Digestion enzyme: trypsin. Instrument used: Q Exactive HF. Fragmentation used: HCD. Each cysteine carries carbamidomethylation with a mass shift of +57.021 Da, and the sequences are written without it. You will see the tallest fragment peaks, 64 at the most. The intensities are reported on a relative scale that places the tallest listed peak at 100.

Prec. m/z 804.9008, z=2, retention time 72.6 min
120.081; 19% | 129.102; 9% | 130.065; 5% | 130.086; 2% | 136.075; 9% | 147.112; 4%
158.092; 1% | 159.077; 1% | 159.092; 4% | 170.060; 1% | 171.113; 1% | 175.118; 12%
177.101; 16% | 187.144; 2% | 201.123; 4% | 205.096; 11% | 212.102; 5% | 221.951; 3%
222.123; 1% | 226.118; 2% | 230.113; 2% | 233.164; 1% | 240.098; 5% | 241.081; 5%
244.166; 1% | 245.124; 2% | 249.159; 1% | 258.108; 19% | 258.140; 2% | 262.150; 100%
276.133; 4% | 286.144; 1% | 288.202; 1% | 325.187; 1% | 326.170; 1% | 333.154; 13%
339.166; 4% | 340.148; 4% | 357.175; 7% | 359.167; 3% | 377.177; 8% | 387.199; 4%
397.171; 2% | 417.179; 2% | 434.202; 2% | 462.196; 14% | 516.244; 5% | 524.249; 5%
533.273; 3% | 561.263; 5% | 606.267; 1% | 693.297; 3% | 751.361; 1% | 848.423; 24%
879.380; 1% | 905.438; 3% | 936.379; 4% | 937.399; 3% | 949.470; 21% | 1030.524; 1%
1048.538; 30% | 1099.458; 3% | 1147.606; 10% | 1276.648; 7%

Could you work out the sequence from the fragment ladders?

Taking the precursor at m/z 804.9008 with its charge of 2+, we get a neutral mass of 1607.787 Da.

y series, read from the C-terminus, starting from water plus a proton (19.018):
y1 175.118: +156.100 = R
y2 262.150: +87.032 = S
y3 377.177: +115.027 = a gap consistent with D
y4 524.249: +147.072 = F
y? 848.423: +324.174 = a gap, left open
y? 949.470: +101.047 = T
y? 1048.538: +99.068 = V
y? 1147.606: +99.068 = V
y? 1276.648: +129.042 = E
How far from the last y ion to MH+? 332.15 = a gap, left open

b series from the N-terminal end, starting value H+ (1.007):
b2 205.096: +204.089 = maybe F + G; order not shown
b3 333.154: +128.058 = Q
b4 462.196: +129.042 = E
b5 561.263: +99.067 = V

From these steps alone: <204.089>QEVVT<324.174>F<115.027>SR.

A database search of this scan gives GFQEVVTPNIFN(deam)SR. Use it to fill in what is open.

204.089 Da is GF, whose residues add up to 204.090.
324.174 Da is PNI, whose residues add up to 324.180.
115.027 Da is N(deam), whose residues add up to 115.027.
Peptide mass: 1607.794 Da (calculated).

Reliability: confident
Interpreted peaks: y1 (175.118) | y2 (262.150) | y3 (377.177) | y4 (524.249) | y7 (848.423) | y8 (949.470) | y9 (1048.538) | y10 (1147.606) | y11 (1276.648) | b2 (205.096) | b3 (333.154) | b4 (462.196) | b5 (561.263) | y1-NH3 (158.092) | y2-NH3 (245.124) | y3-H2O (359.167) | y9-H2O (1030.524) | a2 (177.101) | a4 (434.202) | a5 (533.273) | int(VT) (201.123) | int(PN) (212.102) | int(QE-CO) (230.113) | int(QE-H2O) (240.098) | int(QE) (258.108) | int(FQ) (276.133) | int(PNI) (325.187) | int(QEV-H2O) (339.166) | int(QEV) (357.175) | imm F (120.081)